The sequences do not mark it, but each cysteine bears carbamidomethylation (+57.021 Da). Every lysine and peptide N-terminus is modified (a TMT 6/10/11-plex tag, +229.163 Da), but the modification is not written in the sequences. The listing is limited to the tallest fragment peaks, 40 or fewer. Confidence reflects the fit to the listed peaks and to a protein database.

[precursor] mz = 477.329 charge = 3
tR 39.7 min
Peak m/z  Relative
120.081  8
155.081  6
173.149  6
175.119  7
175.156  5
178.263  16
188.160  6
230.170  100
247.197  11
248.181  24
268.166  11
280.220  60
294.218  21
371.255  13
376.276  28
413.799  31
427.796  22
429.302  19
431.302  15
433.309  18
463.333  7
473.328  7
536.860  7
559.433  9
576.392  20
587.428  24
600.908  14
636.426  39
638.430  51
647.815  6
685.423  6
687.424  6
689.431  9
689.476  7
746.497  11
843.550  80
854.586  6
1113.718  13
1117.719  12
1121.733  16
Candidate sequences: {"KPGLVTK": "99%"}
Modifications: only the fixed ones; Molecular formula: C58[13C]12H123N12[15N]3O15; Theoretical neutral mass: 1428.9637 Da; Neutral mass: 1428.965 Da; Stretches of unproven order: V5-T6
Peak identities:
  230.170 whole tag
  268.166 internal-PGL
  294.218 b1 2+
  371.255 b3 2+
  376.276 y1
  427.796 b4 2+
  559.433 a1
  576.392 y3
  587.428 b1
  689.476 y4
  746.497 y5
  843.550 y6
  854.586 b4

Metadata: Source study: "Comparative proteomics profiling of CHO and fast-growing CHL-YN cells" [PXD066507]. organism=Cricetulus griseus. Protein cleavage by trypsin. For these measurements the instrument was Orbitrap Fusion Lumos and fragmentation was done by HCD.